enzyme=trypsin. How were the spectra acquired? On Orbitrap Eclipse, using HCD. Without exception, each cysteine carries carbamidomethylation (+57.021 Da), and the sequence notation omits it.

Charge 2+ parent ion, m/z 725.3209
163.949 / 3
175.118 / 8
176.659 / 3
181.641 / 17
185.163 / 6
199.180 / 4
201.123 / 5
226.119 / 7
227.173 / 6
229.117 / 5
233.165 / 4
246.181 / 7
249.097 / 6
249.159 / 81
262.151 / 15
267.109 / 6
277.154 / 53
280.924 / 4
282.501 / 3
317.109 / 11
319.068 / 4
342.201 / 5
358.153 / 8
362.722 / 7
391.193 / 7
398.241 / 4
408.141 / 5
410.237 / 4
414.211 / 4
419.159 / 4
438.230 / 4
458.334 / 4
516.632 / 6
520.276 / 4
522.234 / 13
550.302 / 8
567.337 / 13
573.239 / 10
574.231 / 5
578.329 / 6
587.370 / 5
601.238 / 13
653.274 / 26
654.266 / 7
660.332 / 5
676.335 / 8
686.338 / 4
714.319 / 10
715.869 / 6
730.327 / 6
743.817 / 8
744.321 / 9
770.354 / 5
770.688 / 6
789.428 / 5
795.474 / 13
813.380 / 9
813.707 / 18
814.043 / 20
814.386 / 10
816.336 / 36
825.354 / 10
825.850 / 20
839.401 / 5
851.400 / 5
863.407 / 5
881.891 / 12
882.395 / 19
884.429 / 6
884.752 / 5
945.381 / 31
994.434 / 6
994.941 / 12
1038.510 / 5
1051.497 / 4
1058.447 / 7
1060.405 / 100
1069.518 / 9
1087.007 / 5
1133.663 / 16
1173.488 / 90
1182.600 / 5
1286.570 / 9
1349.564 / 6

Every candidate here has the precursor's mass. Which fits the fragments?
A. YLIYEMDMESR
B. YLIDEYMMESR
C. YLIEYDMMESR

B - YLIDEYMMESR.

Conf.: 99%
Labelled peaks:
| m/z | ion |
|---|---|
| 1060.405 | y8 |
| 1173.488 | y9 |
| 249.159 | a2 |
| 277.154 | b2 |
| 816.336 | y6 |
| 945.381 | y7 |
| 653.274 | y5 |
| 262.151 | y2 |
| 522.234 | y4 |
| 1286.570 | y10 |
| 175.118 | y1 |
| 391.193 | y3 |
| 227.173 | internal-LI |
| 201.123 | internal-ID-28 |
| 342.201 | internal-LID |
| 408.141 | internal-DEY |
| 229.117 | internal-ID |
| 199.180 | internal-LI-28 |
Probable second peptide in the scan: SNDFHIAGESYAGHYIPQIAHEIVVK (4+), giving y2 246.181, b3 317.109, y4 458.334, b5 601.238, b6 714.319, y7 795.474, b10 1058.447, y10 1133.663, b13 1349.564